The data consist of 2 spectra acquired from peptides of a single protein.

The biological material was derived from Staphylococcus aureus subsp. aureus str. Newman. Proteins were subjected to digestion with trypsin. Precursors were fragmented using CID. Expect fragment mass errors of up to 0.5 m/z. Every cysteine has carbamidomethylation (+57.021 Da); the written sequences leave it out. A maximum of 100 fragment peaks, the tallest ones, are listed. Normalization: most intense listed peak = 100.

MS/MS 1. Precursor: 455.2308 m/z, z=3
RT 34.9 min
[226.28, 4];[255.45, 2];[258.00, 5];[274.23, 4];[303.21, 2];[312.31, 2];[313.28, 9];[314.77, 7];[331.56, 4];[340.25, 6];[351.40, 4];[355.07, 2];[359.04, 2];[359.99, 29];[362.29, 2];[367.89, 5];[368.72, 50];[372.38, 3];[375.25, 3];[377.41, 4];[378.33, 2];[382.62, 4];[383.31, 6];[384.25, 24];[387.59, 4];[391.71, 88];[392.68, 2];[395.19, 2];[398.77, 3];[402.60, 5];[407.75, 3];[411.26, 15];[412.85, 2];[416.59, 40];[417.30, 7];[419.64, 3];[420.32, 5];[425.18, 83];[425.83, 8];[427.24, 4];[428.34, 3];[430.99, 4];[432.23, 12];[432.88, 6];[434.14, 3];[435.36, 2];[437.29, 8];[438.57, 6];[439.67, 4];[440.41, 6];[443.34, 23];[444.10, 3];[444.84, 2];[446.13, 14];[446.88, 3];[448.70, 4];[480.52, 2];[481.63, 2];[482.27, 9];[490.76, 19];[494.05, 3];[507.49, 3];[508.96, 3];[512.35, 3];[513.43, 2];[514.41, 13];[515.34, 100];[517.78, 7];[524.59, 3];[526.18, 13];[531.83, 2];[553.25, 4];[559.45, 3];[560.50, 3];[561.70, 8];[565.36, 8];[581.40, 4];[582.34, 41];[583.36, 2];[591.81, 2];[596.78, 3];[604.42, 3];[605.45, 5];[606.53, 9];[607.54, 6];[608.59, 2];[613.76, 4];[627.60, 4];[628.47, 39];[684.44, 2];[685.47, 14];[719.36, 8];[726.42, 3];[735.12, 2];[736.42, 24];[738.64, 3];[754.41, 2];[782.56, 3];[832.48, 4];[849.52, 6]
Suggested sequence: GR(+10)EDNPGIMAASK(+8)
Estimated confidence: 0.99
Ion assignments: y_3 = 313.28, b_7 2+ = 368.72, y_4 = 384.25, y_8 2+ = 391.71, b_8 2+ = 425.18, b_9 2+ = 490.76, y_5 = 515.34, b_10 2+ = 526.18, b_11 2+ or y_11-H2O 2+ = 561.70, b_5 = 582.34, b_5 isotope = 583.36, y_6 = 628.47, y_7 = 685.47, b_7 = 736.42, y_8 = 782.56, b_8 = 849.52

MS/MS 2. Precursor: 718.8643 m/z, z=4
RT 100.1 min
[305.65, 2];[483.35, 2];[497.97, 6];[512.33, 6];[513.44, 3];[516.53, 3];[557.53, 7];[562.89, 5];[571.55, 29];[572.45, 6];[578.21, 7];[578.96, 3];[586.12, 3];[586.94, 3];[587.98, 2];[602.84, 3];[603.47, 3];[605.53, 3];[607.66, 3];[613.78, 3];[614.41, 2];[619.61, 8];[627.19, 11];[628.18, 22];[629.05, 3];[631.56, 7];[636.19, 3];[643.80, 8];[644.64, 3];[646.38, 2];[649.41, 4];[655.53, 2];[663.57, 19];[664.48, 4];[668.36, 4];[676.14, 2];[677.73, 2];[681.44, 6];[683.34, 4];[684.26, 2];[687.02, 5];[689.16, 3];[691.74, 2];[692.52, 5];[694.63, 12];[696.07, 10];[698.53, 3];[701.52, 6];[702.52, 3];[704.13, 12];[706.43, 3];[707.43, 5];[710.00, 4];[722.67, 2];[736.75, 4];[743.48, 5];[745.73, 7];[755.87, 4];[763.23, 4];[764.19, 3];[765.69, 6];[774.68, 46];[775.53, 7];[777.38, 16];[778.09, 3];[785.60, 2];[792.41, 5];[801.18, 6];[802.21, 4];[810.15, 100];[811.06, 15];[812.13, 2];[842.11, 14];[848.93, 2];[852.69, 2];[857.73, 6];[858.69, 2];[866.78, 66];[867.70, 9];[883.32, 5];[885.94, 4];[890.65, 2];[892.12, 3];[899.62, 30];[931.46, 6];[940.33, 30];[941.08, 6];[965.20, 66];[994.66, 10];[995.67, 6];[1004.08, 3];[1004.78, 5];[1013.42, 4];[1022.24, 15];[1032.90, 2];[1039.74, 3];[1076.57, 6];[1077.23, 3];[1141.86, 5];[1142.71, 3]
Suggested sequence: HLGGFPISGQFLACTNPQVIEQHDAK(+8)
Estimated confidence: 0.99
Ion assignments: b_5 = 512.33, b_5 isotope = 513.44, b_11 2+ = 571.55, y_16 3+ = 627.19, b_12 2+ = 628.18, y_11 2+ = 643.80, b_13 2+ = 663.57, y_12 2+ = 694.63, y_13 2+ = 774.68, y_14 2+ = 810.15, b_16-H2O 2+ = 842.11, y_15 2+ = 866.78, b_17 2+ = 899.62, y_16 2+ = 940.33, b_10 = 994.66, b_10 isotope = 995.67

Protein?
Probable malate:quinone oxidoreductase 2 (mqo2, P65424).

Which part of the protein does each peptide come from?
GREDNPGIMAASK (163-175), HLGGFPISGQFLACTNPQVIEQHDAK (262-287).

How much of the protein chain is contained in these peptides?
covered=39; length=498 residues; coverage=8%